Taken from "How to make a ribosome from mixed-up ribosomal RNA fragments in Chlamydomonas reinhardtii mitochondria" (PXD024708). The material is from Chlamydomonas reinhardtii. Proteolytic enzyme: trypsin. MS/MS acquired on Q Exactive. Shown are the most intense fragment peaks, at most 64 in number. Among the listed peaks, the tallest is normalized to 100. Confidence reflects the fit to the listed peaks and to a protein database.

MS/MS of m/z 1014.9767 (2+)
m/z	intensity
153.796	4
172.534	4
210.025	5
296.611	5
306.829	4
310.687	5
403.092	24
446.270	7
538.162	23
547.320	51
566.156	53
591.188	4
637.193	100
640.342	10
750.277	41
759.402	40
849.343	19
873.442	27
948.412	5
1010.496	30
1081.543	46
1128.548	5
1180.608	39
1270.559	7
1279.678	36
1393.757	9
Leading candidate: C[+39.9949]SGDYAIVVAHNPDTGITR
Estimated confidence: likely, 70%
Precursor neutral mass: 2027.939 Da
Peaks accounted for:
y4	446.270
y5	547.320
y7	759.402
y8	873.442
y9	1010.496
y10	1081.543
y11	1180.608
y12	1279.678
y12^2+	640.342
b4	403.092
b5	566.156
b6	637.193
b7	750.277
b8	849.343
b9	948.412
b12	1270.559
a5	538.162